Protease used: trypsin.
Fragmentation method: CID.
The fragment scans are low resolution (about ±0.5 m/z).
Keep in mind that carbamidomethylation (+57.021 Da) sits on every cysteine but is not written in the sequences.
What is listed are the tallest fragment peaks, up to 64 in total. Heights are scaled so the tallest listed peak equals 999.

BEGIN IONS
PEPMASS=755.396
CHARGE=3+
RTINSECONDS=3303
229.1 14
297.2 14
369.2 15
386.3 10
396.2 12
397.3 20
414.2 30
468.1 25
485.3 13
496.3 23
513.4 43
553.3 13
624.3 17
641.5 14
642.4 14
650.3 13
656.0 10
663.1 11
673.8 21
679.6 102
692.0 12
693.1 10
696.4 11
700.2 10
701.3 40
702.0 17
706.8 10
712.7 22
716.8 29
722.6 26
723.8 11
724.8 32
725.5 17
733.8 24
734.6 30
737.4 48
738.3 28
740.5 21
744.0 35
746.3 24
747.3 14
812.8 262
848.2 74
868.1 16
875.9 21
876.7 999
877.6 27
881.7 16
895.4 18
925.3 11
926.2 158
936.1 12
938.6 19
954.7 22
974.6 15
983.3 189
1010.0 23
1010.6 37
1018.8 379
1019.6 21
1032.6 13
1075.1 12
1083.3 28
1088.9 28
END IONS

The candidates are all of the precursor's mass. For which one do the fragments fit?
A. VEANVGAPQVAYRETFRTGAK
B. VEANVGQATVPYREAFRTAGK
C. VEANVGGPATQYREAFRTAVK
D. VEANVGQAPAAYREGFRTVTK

A, which is VEANVGAPQVAYRETFRTGAK. Matched ions (b and y): 15 for A, 11 for B, 12 for C and 10 for D.

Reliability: 99%
Fragment assignments:
414.2 b4
496.3 b5-NH3
513.4 b5
679.6 y6
812.8 y14^2
848.2 y15^2
876.7 y16^2
926.2 y17^2
983.3 y18^2
1018.8 y19^2
1083.3 y20^2